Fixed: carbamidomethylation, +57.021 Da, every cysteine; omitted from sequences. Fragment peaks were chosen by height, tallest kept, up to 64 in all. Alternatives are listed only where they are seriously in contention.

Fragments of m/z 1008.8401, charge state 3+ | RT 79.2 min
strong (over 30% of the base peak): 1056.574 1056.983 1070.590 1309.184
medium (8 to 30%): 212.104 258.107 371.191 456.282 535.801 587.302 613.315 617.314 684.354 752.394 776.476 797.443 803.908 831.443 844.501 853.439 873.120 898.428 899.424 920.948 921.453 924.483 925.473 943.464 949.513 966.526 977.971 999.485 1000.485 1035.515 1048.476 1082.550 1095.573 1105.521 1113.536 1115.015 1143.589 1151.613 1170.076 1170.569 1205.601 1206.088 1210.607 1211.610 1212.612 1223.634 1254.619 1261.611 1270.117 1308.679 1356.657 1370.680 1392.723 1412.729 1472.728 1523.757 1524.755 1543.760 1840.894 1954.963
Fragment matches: 844.501 y7, 1070.590 y9 +PE, 535.801 y9^2, 1412.729 y12 +DNL, 752.394 b7, 853.439 b8 +T, 966.526 b9 +L, 1095.573 b10 +E, 1223.634 b11 +Q, 1370.680 b12 +M(+15.99), 1954.963 b17, 977.971 b17^2, 1261.611 b22^2, 1523.757 y13-H2O, 1524.755 y13-NH3, 1205.601 b11-H2O, 371.191 internal LEQ
Suggested sequence: TTGLEHLTLEQM(+15.99)LEDNLPEPMLKEVK
Confidence: 90%
Chemical formula: C131H218N32O45S2
Mass error: -7.0 ppm
Matched intensity: 27%
Bond coverage: 10 of 25
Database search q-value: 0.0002
Taxon: Nasonia vitripennis
Order taken from the database: T1-L7, L13-E14, D15-L17, P18-E19, P20-L22, K23-K26

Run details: The sample was prepared from Nasonia vitripennis. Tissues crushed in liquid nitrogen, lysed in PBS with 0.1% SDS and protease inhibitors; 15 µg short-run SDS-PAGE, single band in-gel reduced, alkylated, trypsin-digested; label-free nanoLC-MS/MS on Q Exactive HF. The proteins underwent trypsin digestion. Acquired on Q Exactive HF.